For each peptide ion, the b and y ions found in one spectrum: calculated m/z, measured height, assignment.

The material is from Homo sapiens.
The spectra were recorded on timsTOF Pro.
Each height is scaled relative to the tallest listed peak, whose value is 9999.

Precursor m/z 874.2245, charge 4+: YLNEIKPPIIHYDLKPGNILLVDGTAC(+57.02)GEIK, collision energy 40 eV
m/z 1330.247; i 5317; label b23++ / m/z 1318.752; i 6845; label b11 / m/z 1275.661; i 4323; label y12 / m/z 1223.199; i 3784; label b21++ / m/z 1181.693; i 2883; label b10 / m/z 1162.577; i 2162; label y11 /
m/z 1157.099; i 991; label y21++ / m/z 1088.570; i 8285; label y20++ / m/z 1068.609; i 2433; label b9 / m/z 1053.573; i 5585; label b18++ / m/z 1049.493; i 6396; label y10 / m/z 1007.038; i 8559; label y19++ /
m/z 950.425; i 6484; label y9 / m/z 949.524; i 7929; label y18++ / m/z 919.514; i 9999; label b15++ / m/z 858.472; i 4143; label b7 / m/z 855.467; i 1982; label b14++ / m/z 835.398; i 6576; label y8 /
m/z 828.935; i 3242; label y16++ / m/z 798.925; i 5854; label b13++ / m/z 778.376; i 4055; label y7 / m/z 741.411; i 6035; label b12++ / m/z 677.329; i 2522; label y6 / m/z 659.880; i 6938; label b11++ /
m/z 633.324; i 5043; label b5 / m/z 606.292; i 5673; label y5 / m/z 591.350; i 6484; label b10++ / m/z 581.792; i 5043; label y11++ / m/z 520.240; i 9999; label b4 / m/z 446.261; i 1982; label y4 /
m/z 391.198; i 5673; label b3 / m/z 389.239; i 2702; label y3 / m/z 260.197; i 991; label y2

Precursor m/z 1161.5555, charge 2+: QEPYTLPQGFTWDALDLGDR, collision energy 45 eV
m/z 1590.755; i 1152; label y14 / m/z 1448.684; i 2098; label b12 / m/z 1365.643; i 1440; label y12 / m/z 1262.605; i 411; label b11 / m/z 1161.557; i 9794; label b10 / m/z 1161.553; i 9999; label y10 /
m/z 1060.506; i 2098; label y9 / m/z 874.427; i 1522; label y8 / m/z 759.400; i 1975; label y7 / m/z 732.356; i 5883; label b6 / m/z 688.362; i 2058; label y6 / m/z 619.272; i 3086; label b5 /
m/z 575.278; i 2469; label y5 / m/z 518.225; i 2634; label b4 / m/z 460.251; i 3786; label y4 / m/z 355.161; i 2551; label b3 / m/z 347.167; i 2510; label y3 / m/z 258.108; i 4033; label b2

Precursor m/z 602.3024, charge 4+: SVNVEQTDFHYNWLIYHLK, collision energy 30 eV
m/z 1386.732; i 2359; label y10 / m/z 1249.673; i 1349; label y9 / m/z 1086.609; i 4831; label y8 / m/z 1005.473; i 9999; label b16++ / m/z 1003.992; i 6855; label y15++ / m/z 972.567; i 5844; label y7 /
m/z 939.470; i 4157; label y14++ / m/z 875.441; i 9550; label y13++ / m/z 824.917; i 5956; label y12++ / m/z 786.487; i 5732; label y6 / m/z 767.404; i 3147; label y11++ / m/z 693.870; i 5956; label y10++ /
m/z 673.403; i 4831; label y5 / m/z 560.319; i 8427; label y4 / m/z 529.262; i 5732; label b5 / m/z 400.219; i 5058; label b4 / m/z 397.256; i 7641; label y3 / m/z 301.151; i 7529; label b3 /
m/z 260.197; i 2359; label y2